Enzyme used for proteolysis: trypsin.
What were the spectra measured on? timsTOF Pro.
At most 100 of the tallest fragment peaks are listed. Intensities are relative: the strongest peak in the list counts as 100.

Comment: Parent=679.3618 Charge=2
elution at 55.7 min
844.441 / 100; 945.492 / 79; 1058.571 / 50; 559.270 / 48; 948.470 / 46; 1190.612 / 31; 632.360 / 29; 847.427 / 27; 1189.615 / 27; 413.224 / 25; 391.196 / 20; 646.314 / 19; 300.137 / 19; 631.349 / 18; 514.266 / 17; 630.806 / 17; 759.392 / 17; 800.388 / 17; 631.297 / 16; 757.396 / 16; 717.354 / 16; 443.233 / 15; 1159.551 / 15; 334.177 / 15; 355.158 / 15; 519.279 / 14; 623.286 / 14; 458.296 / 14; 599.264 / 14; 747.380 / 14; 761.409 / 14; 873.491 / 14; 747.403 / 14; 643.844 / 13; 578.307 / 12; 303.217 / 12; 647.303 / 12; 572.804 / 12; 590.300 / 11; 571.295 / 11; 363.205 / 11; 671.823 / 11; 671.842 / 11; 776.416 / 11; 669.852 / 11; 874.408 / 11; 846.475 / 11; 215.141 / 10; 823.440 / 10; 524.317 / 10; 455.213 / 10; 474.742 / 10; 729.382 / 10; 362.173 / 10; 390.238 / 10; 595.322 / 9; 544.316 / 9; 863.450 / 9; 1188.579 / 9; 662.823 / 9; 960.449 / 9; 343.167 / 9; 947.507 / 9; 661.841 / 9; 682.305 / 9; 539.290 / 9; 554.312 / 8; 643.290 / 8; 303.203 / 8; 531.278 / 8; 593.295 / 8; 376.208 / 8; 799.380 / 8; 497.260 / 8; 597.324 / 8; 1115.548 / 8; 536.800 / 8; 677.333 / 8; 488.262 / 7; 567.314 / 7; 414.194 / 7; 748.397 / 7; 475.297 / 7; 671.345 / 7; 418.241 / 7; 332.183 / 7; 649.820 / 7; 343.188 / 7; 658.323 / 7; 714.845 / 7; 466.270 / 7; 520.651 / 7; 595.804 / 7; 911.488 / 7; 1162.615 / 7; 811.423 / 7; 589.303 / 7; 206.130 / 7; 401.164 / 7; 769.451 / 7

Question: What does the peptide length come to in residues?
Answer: Residues: 13.

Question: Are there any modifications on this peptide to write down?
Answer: The answer is no.

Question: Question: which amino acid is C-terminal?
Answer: The residue is lysine (K).

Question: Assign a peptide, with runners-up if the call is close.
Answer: APMITPDLESGVK
Assignment confidence: confident
Competing matches: none found

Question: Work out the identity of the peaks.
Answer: y3 (303.203), y4 (390.238), y5 (519.279), y6 (632.360), y7 (747.380), y8 (844.441), y9 (945.492), y10 (1058.571), y11 (1189.615), y12 2+ (643.844), b3 (300.137), b4 (413.224), b5 (514.266), y7-H2O (729.382), int. PMIT (443.233), int. PDLE (455.213), int. PDLESG (599.264), y11 isotope (1190.612)

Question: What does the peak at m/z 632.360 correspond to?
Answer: m/z 632.360 is assigned as y6, that is, the last 6 residues (LESGVK), charge 1+.

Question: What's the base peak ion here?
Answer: m/z 844.441 is labelled y8, which refers to the last 8 residues (PDLESGVK), charge 1+.